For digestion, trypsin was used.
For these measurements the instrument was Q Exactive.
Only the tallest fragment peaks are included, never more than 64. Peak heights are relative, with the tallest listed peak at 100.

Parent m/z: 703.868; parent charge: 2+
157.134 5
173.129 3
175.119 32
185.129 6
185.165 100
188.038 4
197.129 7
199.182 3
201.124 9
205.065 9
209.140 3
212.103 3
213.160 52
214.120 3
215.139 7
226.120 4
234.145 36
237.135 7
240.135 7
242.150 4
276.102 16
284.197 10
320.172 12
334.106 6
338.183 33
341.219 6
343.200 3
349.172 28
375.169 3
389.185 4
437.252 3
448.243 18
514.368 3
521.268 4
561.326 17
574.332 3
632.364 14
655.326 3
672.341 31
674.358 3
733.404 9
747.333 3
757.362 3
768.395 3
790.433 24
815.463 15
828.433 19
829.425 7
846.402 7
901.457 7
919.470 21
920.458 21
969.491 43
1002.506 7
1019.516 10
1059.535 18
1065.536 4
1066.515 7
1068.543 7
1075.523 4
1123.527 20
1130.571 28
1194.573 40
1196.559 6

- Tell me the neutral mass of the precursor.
  1405.721 Da, i.e. (m/z − 1.00728) × 2.

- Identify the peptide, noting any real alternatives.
  VIAGM(ox)EGTALVDSK (99%)

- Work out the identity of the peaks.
  157.134: IA-CO internal; 185.129: IA internal; 185.165: a2; 205.065: GM(ox) internal; 213.160: b2; 234.145: y2; 242.150: IAG internal; 276.102: AGM(ox) internal; 284.197: b3; 334.106: GM(ox)E internal; 341.219: b4; 343.200: GTAL internal; 349.172: y3; 389.185: IAGM(ox) internal; 448.243: y4; 561.326: y5; 632.364: y6; 733.404: y7; 757.362: b8-H2O; 790.433: y8; 846.402: b9; 901.457: y9-H2O; 919.470: y9; 1002.506: y10-CH4SO; 1059.535: y11-CH4SO; 1066.515: y10; 1123.527: y11; 1130.571: y12-CH4SO; 1194.573: y12

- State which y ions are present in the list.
  y2, y3, y4, y5, y6, y7, y8, y9, y10, y11 and y12.